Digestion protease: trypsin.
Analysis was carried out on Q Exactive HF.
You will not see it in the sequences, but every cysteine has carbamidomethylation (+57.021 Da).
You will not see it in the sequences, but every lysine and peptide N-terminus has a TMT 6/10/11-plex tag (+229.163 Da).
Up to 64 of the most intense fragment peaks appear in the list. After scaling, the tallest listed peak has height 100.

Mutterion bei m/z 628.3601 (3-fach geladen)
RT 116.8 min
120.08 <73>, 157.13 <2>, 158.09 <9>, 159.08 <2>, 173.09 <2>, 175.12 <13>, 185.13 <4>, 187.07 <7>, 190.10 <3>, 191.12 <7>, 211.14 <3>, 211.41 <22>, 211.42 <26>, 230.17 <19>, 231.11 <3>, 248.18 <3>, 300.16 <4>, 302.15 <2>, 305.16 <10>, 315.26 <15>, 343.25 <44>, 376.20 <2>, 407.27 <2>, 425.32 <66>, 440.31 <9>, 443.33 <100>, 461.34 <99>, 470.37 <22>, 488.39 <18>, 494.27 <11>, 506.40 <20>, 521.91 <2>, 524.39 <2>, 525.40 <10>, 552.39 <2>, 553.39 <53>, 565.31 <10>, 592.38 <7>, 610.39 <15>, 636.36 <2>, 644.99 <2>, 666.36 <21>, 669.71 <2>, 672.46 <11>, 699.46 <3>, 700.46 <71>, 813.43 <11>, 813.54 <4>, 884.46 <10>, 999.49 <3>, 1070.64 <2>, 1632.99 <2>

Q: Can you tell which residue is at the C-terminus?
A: Arginine, symbol R.

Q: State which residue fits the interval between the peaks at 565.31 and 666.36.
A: Delta = 101.05; match: threonine (T) (residue mass 101.05).

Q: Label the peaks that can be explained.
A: 120.08 = F immonium, 157.13 = int. IA-28, 158.09 = y1-17, 159.08 = int. AD-28, 173.09 = int. TA, 175.12 = y1, 185.13 = int. IA, 187.07 = int. AD, 211.14 = int. PI, 230.17 = whole tag, 300.16 = int. IAD, 305.16 = y2-17, 315.26 = a1, 343.25 = b1, 376.20 = y3-17, 440.31 = b2, 494.27 = y4, 525.40 = a3, 553.39 = b3, 565.31 = y5, 666.36 = y6, 672.46 = a4, 700.46 = b4, 813.43 = y7, 813.54 = b5, 884.46 = y8, 999.49 = y9, 1070.64 = b8

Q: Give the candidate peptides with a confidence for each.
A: LPIFIADAFTATAFR, 0.99